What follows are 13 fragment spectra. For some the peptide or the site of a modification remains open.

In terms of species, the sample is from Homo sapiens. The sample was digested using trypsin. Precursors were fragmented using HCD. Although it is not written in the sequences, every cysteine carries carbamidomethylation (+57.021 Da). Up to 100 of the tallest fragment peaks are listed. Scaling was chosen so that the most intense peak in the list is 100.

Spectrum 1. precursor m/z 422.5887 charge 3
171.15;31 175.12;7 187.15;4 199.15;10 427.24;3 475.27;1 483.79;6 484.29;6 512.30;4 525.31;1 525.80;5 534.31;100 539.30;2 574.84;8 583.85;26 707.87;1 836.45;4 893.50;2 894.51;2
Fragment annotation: 534.31 = y9(2+), 171.15 = a2, 583.85 = y10(2+), 199.15 = b2, 574.84 = y10-H2O(2+), 175.12 = y1, 484.29 = y8(2+) iso1, 483.79 = y8(2+), 525.80 = y9-NH3(2+), 512.30 = y4, 836.45 = y7-NH3, 427.24 = y7(2+), 525.31 = y9-H2O(2+), 475.27 = y8-NH3(2+)
Suggested sequence: VVTLNARSHLR, 0.99
Calculated mass: 1264.7364 Da

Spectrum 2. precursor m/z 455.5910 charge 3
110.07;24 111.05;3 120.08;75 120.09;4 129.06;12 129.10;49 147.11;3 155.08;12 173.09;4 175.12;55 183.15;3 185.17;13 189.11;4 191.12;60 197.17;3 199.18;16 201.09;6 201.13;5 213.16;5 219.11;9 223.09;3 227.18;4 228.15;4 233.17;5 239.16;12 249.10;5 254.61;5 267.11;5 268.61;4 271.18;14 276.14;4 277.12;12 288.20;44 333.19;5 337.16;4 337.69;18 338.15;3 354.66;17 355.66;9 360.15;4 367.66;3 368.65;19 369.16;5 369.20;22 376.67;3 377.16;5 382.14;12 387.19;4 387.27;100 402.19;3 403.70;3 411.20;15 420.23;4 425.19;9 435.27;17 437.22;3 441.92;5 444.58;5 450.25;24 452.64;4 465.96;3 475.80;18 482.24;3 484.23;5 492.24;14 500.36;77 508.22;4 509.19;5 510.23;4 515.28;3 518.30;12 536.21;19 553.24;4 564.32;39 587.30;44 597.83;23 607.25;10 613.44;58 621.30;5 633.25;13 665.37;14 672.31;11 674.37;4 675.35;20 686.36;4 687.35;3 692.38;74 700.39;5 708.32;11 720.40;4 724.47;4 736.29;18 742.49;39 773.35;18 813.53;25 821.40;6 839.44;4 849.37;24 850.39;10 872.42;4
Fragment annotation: 387.27 = y3, 500.36 = y4, 613.44 = y5, 175.12 = y1, 288.20 = y2, 742.49 = y6, 813.53 = y7, 110.07 = imm. H, 597.83 = y10(2+), 475.80 = y8(2+), 271.18 = y2-NH3, 382.14 = int(DEH), 387.19 = a3, 724.47 = y6-H2O, 376.67 = b6(2+), 338.15 = int(EHA), 367.66 = b6-H2O(2+)
Suggested sequence: (ac)-KDEHAELIVLR, 0.85 / K(ac)DEHAELIVLR, 0.15
Localization is not certain.
Calculated mass: 1363.7460 Da

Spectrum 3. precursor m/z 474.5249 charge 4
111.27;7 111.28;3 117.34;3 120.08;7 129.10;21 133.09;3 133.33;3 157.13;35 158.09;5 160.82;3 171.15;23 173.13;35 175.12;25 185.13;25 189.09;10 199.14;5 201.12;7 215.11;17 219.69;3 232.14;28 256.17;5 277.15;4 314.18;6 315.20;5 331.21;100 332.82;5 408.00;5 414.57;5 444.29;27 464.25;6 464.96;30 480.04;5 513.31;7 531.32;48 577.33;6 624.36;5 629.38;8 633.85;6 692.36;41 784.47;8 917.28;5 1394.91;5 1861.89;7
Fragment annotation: 331.21 = y3, 531.32 = y5, 173.13 = int(SL-CO), 157.13 = a2, 232.14 = y2, 444.29 = y4, 175.12 = y1, 185.13 = b2, 215.11 = y2-NH3, 784.47 = y8, 201.12 = int(SL), 513.31 = y5-H2O, 624.36 = int(PLKMPG), 158.09 = y1-NH3, 256.17 = b3
Suggested sequence: ALAEKEPLKMPGVSLVGR, 0.90
Calculated mass: 1894.0710 Da

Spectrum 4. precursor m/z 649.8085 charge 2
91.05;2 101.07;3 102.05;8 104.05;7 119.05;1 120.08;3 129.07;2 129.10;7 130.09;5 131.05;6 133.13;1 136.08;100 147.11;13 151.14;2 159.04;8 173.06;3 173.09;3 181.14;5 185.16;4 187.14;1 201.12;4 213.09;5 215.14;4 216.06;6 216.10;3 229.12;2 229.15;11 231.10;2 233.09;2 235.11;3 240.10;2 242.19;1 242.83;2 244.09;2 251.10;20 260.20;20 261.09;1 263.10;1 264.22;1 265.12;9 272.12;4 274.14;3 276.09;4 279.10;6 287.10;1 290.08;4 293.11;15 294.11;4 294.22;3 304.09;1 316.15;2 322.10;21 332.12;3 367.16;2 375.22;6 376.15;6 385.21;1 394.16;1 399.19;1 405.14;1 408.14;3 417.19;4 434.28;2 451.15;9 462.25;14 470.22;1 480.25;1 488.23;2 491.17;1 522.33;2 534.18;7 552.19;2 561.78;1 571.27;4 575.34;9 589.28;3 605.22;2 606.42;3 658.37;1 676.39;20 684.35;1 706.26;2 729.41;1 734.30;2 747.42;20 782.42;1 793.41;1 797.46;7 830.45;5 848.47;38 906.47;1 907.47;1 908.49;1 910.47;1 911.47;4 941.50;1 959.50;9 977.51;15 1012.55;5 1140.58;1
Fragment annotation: 136.08 = imm. Y, 848.47 = y8, 322.10 = b2, 747.42 = y7, 260.20 = y2, 676.39 = y6, 977.51 = y9, 293.11 = int(YE), 462.25 = y4, 147.11 = y1, 959.50 = y9-H2O, 575.34 = y5, 265.12 = int(YE-CO), 451.15 = b3, 102.05 = imm. E, 159.04 = b1, 534.18 = b4-H2O, 129.10 = y1-H2O, 376.15 = int(YET-H2O), 375.22 = y3, 131.05 = a1, 130.09 = y1-NH3, 830.45 = y8-H2O, 213.09 = int(ET-H2O), 417.19 = int(TLSD), 215.14 = int(TL), 294.11 = a2, 201.12 = int(LS), 173.09 = int(TA), 274.14 = int(TAT), 552.19 = b4, 605.22 = b5-H2O, 316.15 = int(LSD), 231.10 = int(ET), 229.12 = int(DI), 480.25 = y9-H2O(2+), 394.16 = int(YET), 1140.58 = y10, 187.14 = int(TL-CO), 729.41 = y7-H2O, 304.09 = b2-H2O, 242.19 = y2-H2O, 561.78 = y10-H2O(2+), 658.37 = y6-H2O
Suggested sequence: (carb)-DYETATLSDIK, 0.99
Calculated mass: 1297.6038 Da

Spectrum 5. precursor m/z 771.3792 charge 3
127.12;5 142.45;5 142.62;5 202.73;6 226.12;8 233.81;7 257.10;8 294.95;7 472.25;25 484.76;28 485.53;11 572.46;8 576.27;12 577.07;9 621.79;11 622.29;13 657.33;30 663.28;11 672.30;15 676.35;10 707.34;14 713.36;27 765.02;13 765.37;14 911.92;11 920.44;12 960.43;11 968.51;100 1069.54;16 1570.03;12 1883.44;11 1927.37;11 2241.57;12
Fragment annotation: 968.51 = y9, 657.33 = y6, 484.76 = y9(2+), 472.25 = y4, 1069.54 = y10, 672.30 = b13(2+), 765.37 = prec-NH3(3+), 622.29 = b12(2+) iso1, 920.44 = b18(2+), 960.43 = b9, 621.79 = b12(2+), 911.92 = b18-NH3(2+), 676.35 = y13(2+), 226.12 = int(QP)
Suggested sequence: SSPVNNHHSPGQTPTLGQPEAR isolated at M+1, 0.60

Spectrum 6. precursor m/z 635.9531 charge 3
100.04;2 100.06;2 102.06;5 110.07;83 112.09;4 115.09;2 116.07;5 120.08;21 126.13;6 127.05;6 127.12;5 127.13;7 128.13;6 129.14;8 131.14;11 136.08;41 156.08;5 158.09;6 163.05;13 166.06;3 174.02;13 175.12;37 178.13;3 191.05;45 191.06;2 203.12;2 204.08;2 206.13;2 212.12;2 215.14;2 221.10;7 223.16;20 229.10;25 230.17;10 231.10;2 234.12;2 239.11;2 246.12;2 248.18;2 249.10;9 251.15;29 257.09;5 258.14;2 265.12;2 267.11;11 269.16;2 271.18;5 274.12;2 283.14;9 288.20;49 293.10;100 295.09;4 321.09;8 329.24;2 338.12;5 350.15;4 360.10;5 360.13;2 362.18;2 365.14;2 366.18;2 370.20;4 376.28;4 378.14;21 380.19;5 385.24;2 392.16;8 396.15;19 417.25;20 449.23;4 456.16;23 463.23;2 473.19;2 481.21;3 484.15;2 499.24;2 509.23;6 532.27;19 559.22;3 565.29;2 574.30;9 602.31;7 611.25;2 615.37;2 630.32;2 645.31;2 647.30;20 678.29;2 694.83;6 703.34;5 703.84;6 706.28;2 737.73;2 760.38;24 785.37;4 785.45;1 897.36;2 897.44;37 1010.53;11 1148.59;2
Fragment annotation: 110.07 = imm. H, 288.20 = y2, 191.05 = b1, 136.08 = imm. Y, 175.12 = y1, 897.44 = y7, 251.15 = int(HL), 760.38 = y6, 120.08 = imm. F, 378.14 = int(EEH-H2O), 647.30 = y5, 223.16 = int(HL-CO), 417.25 = y3, 396.15 = int(EEH), 532.27 = y4, 163.05 = a1, 1010.53 = y8, 267.11 = int(EH), 249.10 = int(EH-H2O), 574.30 = y9(2+), 158.09 = y1-NH3, 694.83 = y11-NH3(2+), 703.84 = y11(2+) iso1, 509.23 = int(EEHL), 271.18 = y2-NH3, 338.12 = b2, 102.06 = imm. E, 380.19 = int(EHL), 703.34 = y11(2+), 360.10 = int(DDE), 112.09 = imm. R-NH3, 449.23 = y7(2+), 559.22 = int(YEEH), 481.21 = int(HLDD), 565.29 = y9-H2O(2+), 366.18 = int(HLD), 362.18 = int(EHL-H2O), 473.19 = a3, 239.11 = int(EH-CO), 274.12 = b2-CH4SO
Suggested sequence: (carb)-M(ox)FYEEHLHLDDEIR, 0.99
Calculated mass: 1904.8363 Da

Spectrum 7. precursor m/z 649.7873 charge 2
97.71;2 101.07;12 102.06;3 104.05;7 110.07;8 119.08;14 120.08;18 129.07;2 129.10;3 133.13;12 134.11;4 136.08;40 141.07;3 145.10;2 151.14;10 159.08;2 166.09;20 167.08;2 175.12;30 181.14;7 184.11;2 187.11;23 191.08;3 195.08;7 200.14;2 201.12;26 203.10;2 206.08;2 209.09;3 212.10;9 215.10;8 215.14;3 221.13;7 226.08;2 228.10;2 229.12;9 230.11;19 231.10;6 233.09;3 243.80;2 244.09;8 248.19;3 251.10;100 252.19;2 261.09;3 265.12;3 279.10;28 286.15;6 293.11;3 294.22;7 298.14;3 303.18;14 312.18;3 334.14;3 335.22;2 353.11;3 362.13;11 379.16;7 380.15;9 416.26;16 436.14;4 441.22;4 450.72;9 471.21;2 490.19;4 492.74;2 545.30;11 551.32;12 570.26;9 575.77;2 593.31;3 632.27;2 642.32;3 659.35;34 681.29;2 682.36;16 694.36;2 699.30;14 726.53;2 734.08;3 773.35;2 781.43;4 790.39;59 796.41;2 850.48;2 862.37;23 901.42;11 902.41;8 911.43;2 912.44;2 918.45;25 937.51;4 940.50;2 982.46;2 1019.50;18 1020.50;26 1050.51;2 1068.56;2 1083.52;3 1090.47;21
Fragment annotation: 251.10 = a2, 790.39 = y6, 136.08 = imm. Y, 659.35 = y5, 175.12 = y1, 279.10 = b2, 1020.50 = y8 iso1, 918.45 = y7, 230.11 = int(TQ), 1019.50 = y8, 416.26 = y3, 303.18 = y2, 101.07 = imm. Q, 362.13 = b3-H2O, 545.30 = y4, 901.42 = y7-NH3, 450.72 = y7-H2O(2+), 212.10 = int(TQ-H2O), 380.15 = b3, 244.09 = int(NE), 104.05 = imm. M, 286.15 = y2-NH3, 490.19 = b4-H2O, 265.12 = int(YT), 102.06 = imm. E, 261.09 = b2-H2O, 642.32 = y5-NH3, 773.35 = y6-NH3, 226.08 = int(NE-H2O)
Suggested sequence: DYTQMNELQR isolated at M+1, 0.90
Calculated mass: 1296.5769 Da

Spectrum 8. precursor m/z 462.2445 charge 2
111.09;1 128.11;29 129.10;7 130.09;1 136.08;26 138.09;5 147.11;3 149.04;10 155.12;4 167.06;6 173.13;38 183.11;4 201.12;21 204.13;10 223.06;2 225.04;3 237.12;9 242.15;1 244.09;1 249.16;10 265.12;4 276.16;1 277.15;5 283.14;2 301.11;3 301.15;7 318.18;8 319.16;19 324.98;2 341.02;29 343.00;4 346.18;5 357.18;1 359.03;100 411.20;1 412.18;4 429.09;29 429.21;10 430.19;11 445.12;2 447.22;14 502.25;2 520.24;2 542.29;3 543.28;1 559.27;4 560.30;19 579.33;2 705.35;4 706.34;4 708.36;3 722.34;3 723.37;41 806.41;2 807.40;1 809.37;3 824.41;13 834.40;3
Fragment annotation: 723.37 = y6, 173.13 = a2, 136.08 = imm. Y, 201.12 = b2, 560.30 = y5, 319.16 = y3, 447.22 = y4, 824.41 = y7, 430.19 = y4-NH3, 204.13 = y2, 429.21 = y4-H2O, 249.16 = int(YL-CO), 237.12 = int(TY-CO), 129.10 = y1-H2O, 301.15 = y3-H2O, 277.15 = int(YL), 346.18 = b3-H2O, 265.12 = int(TY), 183.11 = b2-H2O, 706.34 = y6-NH3, 147.11 = y1, 301.11 = int(QN(deam)G), 520.24 = int(YLQN(deam)), 806.41 = y7-H2O, 130.09 = y1-NH3, 244.09 = int(QN(deam)), 357.18 = int(LQN(deam)), 242.15 = int(LQ)
Suggested sequence: VTYLQN(deam)GK, 0.80 / VTYLQ(deam)NGK, 0.20
Localization is not certain.

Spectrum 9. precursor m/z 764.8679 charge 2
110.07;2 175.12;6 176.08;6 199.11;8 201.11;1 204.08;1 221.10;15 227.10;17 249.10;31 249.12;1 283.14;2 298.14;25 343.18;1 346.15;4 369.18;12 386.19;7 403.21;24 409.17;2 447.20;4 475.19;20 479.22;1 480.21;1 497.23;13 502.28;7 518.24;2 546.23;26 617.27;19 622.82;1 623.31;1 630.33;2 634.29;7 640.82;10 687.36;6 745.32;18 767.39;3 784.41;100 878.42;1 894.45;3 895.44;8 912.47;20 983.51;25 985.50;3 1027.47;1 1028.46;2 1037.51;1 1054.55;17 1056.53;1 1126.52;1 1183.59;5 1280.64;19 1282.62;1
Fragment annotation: 784.41 = y7, 249.10 = b2, 546.23 = b5, 983.51 = y9, 298.14 = int(PEA), 403.21 = y3, 912.47 = y8, 475.19 = b4, 617.27 = b6, 1280.64 = y12, 745.32 = b7, 1054.55 = y10, 227.10 = int(PE), 221.10 = a2, 497.23 = int(PEAAQ), 369.18 = int(PEAA), 640.82 = y12(2+), 895.44 = y8-NH3, 199.11 = int(PE-CO), 502.28 = y4, 175.12 = y1, 687.36 = y6, 1183.59 = y11, 346.15 = b3, 447.20 = a4, 767.39 = y7-NH3, 518.24 = a5, 110.07 = imm. H, 283.14 = int(QPG), 630.33 = y5, 1037.51 = y10-NH3, 1027.47 = b10, 1126.52 = b11
Suggested sequence: (pyro)-QHPEAAQPGQVPMR, 0.99
Calculated mass: 1527.7252 Da

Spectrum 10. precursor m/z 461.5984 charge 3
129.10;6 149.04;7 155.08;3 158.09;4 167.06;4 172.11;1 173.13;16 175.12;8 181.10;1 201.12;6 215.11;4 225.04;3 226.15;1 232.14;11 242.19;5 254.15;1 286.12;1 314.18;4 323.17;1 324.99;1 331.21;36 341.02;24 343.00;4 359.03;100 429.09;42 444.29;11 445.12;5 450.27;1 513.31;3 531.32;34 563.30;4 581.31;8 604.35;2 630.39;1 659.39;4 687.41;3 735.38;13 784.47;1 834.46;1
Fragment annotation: 331.21 = y3, 531.32 = y5, 735.38 = b7-H2O, 444.29 = y4, 232.14 = y2, 581.31 = b5-H2O, 175.12 = y1, 314.18 = y3-NH3, 158.09 = y1-NH3, 215.11 = y2-NH3, 687.41 = y7, 513.31 = y5-H2O, 784.47 = y8, 286.12 = int(MPG), 254.15 = int(PGV), 630.39 = y6, 834.46 = b8-H2O, 450.27 = b4-H2O
Suggested sequence: EPLKMPGVSLVGR, 0.99
Calculated mass: 1381.7752 Da

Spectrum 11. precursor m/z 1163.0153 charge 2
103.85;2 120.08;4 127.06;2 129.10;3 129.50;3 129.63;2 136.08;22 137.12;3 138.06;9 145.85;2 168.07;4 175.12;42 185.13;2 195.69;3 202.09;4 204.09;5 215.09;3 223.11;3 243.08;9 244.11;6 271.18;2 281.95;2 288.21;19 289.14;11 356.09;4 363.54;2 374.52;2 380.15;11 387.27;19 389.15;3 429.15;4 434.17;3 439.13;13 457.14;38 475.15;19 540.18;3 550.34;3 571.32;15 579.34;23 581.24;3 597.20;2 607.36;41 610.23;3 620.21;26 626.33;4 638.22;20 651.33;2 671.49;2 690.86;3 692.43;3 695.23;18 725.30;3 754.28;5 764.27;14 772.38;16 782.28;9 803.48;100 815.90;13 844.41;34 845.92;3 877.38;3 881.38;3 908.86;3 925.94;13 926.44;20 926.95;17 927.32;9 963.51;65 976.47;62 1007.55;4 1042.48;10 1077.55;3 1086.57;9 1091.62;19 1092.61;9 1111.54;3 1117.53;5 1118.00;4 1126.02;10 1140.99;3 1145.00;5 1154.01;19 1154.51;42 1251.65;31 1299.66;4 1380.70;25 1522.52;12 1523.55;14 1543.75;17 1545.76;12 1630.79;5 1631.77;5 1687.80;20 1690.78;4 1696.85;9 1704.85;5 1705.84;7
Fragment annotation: 803.48 = y7, 963.51 = y8, 976.47 = y16(2+), 175.12 = y1, 607.36 = y5, 844.41 = y14(2+), 1251.65 = y10, 1380.70 = y11, 136.08 = imm. Y, 926.44 = y15(2+) iso1, 1687.80 = y14, 1091.62 = y9, 387.27 = y3, 288.21 = y2, 1543.75 = y12, 772.38 = y12(2+), 815.90 = y13(2+), 925.94 = y15(2+), 289.14 = int(CK), 380.15 = int(SYE), 1630.79 = y13, 626.33 = y10(2+), 690.86 = y11(2+), 550.34 = y4, 581.24 = int(YECK), 271.18 = y2-NH3
Suggested sequence: CVNTYGSYECKCPVGYVLR, 0.90
Calculated mass: 2324.0388 Da

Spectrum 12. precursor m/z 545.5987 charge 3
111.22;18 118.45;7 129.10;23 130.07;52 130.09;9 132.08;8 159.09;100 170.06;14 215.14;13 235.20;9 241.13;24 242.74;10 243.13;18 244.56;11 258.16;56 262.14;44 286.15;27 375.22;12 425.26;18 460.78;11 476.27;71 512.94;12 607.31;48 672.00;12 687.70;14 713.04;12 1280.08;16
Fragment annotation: 159.09 = imm. W, 476.27 = y4, 258.16 = a2, 607.31 = y5, 262.14 = y2, 286.15 = b2, 129.10 = y1-H2O, 243.13 = int(IE), 215.14 = int(TL), 375.22 = y3, 130.09 = y1-NH3
Suggested sequence: WVIEEANWMTLDK, 0.90
Calculated mass: 1633.7810 Da

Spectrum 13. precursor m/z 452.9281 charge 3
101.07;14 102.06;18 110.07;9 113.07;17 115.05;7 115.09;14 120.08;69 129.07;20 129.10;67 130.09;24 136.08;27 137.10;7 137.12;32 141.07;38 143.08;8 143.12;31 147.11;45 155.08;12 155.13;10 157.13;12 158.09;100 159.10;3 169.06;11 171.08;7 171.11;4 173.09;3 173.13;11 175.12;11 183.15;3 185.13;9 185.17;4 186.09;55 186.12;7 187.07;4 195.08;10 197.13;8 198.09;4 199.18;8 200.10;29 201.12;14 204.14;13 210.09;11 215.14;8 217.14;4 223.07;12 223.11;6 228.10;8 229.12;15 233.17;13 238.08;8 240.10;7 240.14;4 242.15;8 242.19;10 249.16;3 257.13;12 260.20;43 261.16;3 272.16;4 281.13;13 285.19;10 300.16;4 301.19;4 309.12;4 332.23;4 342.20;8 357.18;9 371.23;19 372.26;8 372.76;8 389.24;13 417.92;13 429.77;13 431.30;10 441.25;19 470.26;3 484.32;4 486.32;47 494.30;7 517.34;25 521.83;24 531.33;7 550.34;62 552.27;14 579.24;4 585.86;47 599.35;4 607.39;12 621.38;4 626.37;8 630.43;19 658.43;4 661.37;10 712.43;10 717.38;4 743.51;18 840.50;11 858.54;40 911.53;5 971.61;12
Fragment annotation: 158.09 = a2, 129.10 = y1-H2O, 550.34 = y10(2+), 186.09 = b2, 585.86 = y11(2+), 486.32 = y8(2+), 147.11 = y1, 260.20 = y2, 858.54 = y7, 200.10 = int(AAG), 517.34 = y4, 130.09 = y1-NH3, 521.83 = y9(2+), 129.07 = int(AG), 630.43 = y5, 371.23 = y3-H2O, 743.51 = y6, 102.06 = imm. E, 229.12 = int(LD), 201.12 = int(LD-CO), 101.07 = int(AG-CO), 115.09 = int(AA-CO), 389.24 = y3, 429.77 = y7(2+), 971.61 = y8, 157.13 = int(AL-CO), 257.13 = b3, 169.06 = b2-NH3, 242.19 = y2-H2O, 185.13 = int(AL), 357.18 = int(GALD), 372.76 = y6(2+) iso1, 242.15 = int(GAL), 143.08 = int(AA), 342.20 = int(LDL), 372.26 = y6(2+), 240.10 = b3-NH3, 300.16 = int(ALD), 484.32 = int(LLKE), 621.38 = y12(2+), 159.10 = a2 iso1
Suggested sequence: NAAGALDLLKELK isolated at M+1, 0.85 / N(deam)AAGALDLLKELK, 0.05
Either deamidation, or the instrument picked a heavier isotope.
Calculated mass: 1354.7820 Da